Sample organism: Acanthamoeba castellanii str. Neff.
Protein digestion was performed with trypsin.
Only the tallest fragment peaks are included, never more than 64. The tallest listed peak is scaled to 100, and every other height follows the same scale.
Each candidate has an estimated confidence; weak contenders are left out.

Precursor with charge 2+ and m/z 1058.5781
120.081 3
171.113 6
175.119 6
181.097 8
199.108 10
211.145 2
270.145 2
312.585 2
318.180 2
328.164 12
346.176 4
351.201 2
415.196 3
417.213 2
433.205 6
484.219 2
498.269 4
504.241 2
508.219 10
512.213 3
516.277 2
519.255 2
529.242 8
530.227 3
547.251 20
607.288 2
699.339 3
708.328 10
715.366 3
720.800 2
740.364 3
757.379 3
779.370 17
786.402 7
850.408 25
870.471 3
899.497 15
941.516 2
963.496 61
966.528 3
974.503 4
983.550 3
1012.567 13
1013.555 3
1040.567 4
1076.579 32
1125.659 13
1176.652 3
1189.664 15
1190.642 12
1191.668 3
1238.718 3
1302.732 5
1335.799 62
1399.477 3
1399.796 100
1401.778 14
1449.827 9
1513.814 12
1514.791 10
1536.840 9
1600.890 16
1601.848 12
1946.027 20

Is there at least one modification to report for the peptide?
Yes (oxidation on M18).

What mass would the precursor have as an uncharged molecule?
2115.142 Da, found by subtracting 1.00728 from the m/z and multiplying the difference by 2.

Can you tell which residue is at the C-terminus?
Residue: arginine (R).

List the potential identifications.
VAPTFSNPLLILAATVAM[+15.9949]DR (secure, 99%)

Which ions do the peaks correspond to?
| m/z | ion |
|---|---|
| 175.119 | y1 |
| 508.219 | y4 |
| 607.288 | y5 |
| 708.328 | y6 |
| 779.370 | y7 |
| 850.408 | y8 |
| 963.496 | y9 |
| 1076.579 | y10 |
| 1189.664 | y11 |
| 1302.732 | y12 |
| 1399.796 | y13 |
| 1513.814 | y14 |
| 1600.890 | y15 |
| 1946.027 | y18 |
| 171.113 | b2 |
| 516.277 | b5 |
| 1040.567 | b10 |
| 899.497 | y9-CH4SO |
| 1125.659 | y11-CH4SO |
| 1335.799 | y13-CH4SO |
| 351.201 | b4-H2O |
| 498.269 | b5-H2O |
| 699.339 | b7-H2O |
| 181.097 | internal PT-H2O |
| 199.108 | internal PT |
| 211.145 | internal PL |
| 270.145 | internal APT |
| 328.164 | internal PTF-H2O |
| 346.176 | internal PTF |
| 417.213 | internal APTF |
| 433.205 | internal PTFS |
| 547.251 | internal PTFSN |
| 120.081 | immonium F |